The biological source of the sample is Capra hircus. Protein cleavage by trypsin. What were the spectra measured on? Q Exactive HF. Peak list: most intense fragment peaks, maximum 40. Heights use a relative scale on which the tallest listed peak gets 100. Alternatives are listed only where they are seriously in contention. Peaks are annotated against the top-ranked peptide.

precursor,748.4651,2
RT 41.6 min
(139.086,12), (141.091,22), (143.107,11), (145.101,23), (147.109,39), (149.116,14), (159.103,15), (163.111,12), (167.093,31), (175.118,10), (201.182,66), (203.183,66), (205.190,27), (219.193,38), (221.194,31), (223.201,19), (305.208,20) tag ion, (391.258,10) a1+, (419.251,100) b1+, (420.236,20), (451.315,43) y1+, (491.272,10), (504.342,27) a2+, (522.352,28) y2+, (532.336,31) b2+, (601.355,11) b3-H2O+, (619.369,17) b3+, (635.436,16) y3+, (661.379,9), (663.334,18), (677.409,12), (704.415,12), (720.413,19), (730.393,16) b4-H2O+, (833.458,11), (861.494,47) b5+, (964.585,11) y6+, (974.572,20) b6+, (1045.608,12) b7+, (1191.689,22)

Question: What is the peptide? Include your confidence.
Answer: (itraq8)-NISEIIAK(itraq8) (0.99)